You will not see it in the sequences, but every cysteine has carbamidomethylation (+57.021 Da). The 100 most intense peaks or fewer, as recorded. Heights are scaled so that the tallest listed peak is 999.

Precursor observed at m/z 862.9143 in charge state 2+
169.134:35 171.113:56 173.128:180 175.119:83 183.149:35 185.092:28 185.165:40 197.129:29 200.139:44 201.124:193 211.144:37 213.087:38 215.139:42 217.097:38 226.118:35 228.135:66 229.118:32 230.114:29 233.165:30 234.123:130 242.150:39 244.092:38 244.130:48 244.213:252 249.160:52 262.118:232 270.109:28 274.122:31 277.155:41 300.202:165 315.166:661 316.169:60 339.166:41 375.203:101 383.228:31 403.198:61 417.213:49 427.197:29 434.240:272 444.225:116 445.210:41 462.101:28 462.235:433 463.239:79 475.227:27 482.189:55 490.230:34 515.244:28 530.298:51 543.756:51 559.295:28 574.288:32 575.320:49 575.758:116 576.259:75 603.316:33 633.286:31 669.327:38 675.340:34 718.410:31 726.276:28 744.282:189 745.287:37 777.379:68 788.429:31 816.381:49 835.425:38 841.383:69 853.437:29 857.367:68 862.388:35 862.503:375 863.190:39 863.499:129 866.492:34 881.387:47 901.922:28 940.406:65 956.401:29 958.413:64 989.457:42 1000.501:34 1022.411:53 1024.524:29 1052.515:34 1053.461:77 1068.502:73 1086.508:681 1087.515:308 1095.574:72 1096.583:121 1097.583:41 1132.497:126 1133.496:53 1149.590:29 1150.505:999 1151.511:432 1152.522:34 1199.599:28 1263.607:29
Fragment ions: 669.327 y5 | 841.383 y7 +GD | 956.401 y8 +D | 1053.461 y9 +P | 1150.505 y10 +P | 575.758 y10(2+) | 1263.607 y11 +I | 201.124 b2 +SI | 315.166 b3 +N | 462.235 b4 +F | 575.320 b5 +I | 777.379 y7-CH4SO | 989.457 y9-CH4SO | 1086.508 y10-CH4SO | 1132.497 y10-H2O | 543.756 y10-CH4SO(2+) | 1199.599 y11-CH4SO | 444.225 b4-H2O | 445.210 b4-NH3 | 173.128 a2 | 434.240 a4 | 270.109 PDG internal | 375.203 INF internal | 482.189 PPDGD internal | 316.169 b3+i | 463.239 b4+i | 576.259 y10(2+)+i | 1087.515 y10-CH4SO+i | 1133.496 y10-H2O+i | 1151.511 y10+i | 1152.522 y10+2i
Leading candidate: SINFIPPDGDFDLM(ox)K
Est. probability: 99%
Modifications: oxidation on M14 | Calculated mass: 1723.8127 Da | Bond coverage: 8 of 14 | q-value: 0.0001 | Observed mass: 1723.814 Da | Residues the ladder does not order: S1-I2, G9-D10, F11-K15

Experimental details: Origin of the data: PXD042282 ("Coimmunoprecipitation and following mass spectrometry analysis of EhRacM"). The sample derives from Entamoeba histolytica HM-1:IMSS. Recorded for this sample: strain: HM-1:IMSS; material: trophozoites; genotype: HA-EhRacM overexpression; treatment: DSP crosslinking; medium: BIS medium; extract: anti-HA co-immunoprecipitation eluate. Digestion enzyme: trypsin. Recorded on Orbitrap Fusion Lumos.